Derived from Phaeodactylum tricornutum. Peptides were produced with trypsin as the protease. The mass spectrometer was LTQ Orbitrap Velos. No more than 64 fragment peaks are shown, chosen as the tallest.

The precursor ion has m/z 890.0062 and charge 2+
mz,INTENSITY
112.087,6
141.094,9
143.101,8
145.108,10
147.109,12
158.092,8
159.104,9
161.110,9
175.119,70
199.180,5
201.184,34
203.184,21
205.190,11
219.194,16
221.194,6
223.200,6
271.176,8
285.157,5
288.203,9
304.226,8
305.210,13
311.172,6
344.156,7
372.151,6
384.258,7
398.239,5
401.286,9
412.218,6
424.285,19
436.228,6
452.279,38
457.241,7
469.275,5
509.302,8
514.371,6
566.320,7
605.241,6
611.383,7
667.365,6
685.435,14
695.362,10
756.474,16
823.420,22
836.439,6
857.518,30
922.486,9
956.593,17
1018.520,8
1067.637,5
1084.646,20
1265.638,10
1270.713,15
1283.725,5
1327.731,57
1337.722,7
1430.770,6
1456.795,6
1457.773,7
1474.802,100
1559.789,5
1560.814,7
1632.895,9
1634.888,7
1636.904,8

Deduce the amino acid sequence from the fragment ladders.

In neutral form, the 2+ precursor at m/z 890.0062 has a mass of 1777.998 Da.

y ladder (C-terminus first), start = water + proton (19.018):
y1 175.119: +156.101 = R
y2 288.203: +113.084 = L/I
y3 401.286: +113.083 = L/I
y4 514.371: +113.085 = L/I
y6 685.435: +171.064 = a gap that could be G + N
y7 756.474: +71.039 = A
y8 857.518: +101.044 = T
y9 956.593: +99.075 = V
y10 1084.646: +128.053 = Q
y 1270.713: +186.067 = a gap that could be W, or A + D, or E + G
y 1327.731: +57.018 = G
From the final y ion to the whole peptide (MH+): 451.27 = F with the terminal +304.21

b series read N-terminus first; origin at a proton (1.007):
b1 452.279: +451.272 = F with the terminal +304.21
b2 509.302: +57.023 = G
b3 566.320: +57.018 = G
b4 695.362: +129.042 = E
b5 823.420: +128.058 = Q
b6 922.486: +99.066 = V
b 1265.638: +343.152 = residues not identified by this step

Partial sequence: [+304.2054]-FGGEQVTA[171.064]LLLR. L stands for leucine or isoleucine, which have the same mass.

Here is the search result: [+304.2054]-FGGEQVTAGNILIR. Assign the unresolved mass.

Gap 171.064 -> GN (171.064)
Its calculated mass is 1777.999 Da, and the precursor gives 1777.998.

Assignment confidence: confident
Marked peaks:
  112.09 R-17 immonium
  158.09 y1-17
  175.12 y1
  271.18 y2-17
  285.16 int GNI
  288.20 y2
  305.21 cleaved tag
  344.16 int TAGN
  372.15 int GGEQ
  384.26 y3-17
  398.24 int GNIL
  401.29 y3
  424.29 a1
  452.28 b1
  509.30 b2
  514.37 y4
  566.32 b3
  611.38 y5-17
  685.44 y6
  695.36 b4
  756.47 y7
  823.42 b5
  857.52 y8
  922.49 b6
  956.59 y9
  1084.65 y10
  1265.64 b10
  1270.71 y12
  1327.73 y13